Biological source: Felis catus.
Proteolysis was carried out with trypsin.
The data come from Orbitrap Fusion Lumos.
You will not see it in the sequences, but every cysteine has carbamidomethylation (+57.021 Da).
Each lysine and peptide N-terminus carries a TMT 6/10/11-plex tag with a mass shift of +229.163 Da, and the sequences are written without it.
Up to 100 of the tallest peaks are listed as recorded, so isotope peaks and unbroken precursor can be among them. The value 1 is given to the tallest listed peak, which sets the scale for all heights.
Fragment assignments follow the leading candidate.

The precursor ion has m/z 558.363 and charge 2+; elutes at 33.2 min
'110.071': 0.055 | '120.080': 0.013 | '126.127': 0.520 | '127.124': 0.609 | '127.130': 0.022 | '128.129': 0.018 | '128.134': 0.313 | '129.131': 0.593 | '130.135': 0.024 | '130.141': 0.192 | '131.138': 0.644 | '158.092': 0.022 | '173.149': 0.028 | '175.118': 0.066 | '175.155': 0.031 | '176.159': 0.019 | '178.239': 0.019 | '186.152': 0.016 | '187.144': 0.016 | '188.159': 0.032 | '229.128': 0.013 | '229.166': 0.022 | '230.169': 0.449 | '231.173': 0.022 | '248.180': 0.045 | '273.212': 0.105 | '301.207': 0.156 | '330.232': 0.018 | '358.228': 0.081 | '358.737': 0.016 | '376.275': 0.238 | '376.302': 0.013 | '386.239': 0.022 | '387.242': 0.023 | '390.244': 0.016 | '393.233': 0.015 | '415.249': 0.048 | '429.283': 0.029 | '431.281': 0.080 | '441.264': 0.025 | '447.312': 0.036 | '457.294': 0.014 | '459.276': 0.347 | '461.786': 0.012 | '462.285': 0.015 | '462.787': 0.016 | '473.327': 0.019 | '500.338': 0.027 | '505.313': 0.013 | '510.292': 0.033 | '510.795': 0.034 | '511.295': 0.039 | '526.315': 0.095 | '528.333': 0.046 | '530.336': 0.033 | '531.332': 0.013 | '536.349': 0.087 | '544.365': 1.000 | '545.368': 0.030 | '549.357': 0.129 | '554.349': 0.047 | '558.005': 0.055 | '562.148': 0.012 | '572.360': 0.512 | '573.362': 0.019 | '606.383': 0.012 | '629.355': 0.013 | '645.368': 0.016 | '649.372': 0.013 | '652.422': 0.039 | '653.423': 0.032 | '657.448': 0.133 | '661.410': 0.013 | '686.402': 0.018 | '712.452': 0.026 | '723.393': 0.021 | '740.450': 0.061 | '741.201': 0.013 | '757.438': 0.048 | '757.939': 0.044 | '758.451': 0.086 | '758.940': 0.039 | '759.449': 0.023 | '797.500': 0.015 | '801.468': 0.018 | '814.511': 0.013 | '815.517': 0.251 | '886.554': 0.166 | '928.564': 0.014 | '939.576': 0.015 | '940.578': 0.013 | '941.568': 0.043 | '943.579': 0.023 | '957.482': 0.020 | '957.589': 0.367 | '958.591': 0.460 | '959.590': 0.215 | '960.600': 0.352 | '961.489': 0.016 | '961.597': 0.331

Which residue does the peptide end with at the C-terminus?
Lysine (K)

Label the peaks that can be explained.
126.13 -> reporter ion, 127.12 -> reporter ion, 127.13 -> reporter ion, 128.13 -> reporter ion, 128.13 -> reporter ion, 129.13 -> reporter ion, 130.14 -> reporter ion, 130.14 -> reporter ion, 131.14 -> reporter ion, 230.17 -> cleaved tag, 231.17 -> cleaved tag+i, 273.21 -> a1, 301.21 -> b1, 330.23 -> a2, 358.23 -> b2, 376.28 -> y1, 431.28 -> a3, 441.26 -> b3-18, 447.31 -> y2, 459.28 -> b3, 544.37 -> y3, 545.37 -> y3+i, 549.36 -> precursor-18^2, 554.35 -> b4-18, 572.36 -> b4, 573.36 -> b4+i, 657.45 -> y4, 712.45 -> a6, 740.45 -> b6, 797.50 -> y6-18, 815.52 -> y6

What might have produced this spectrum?
AGTLPAK (near certain, 99%)

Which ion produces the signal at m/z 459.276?
It is b3 at m/z 459.276: the first 3 residues (AGT), charge 1+.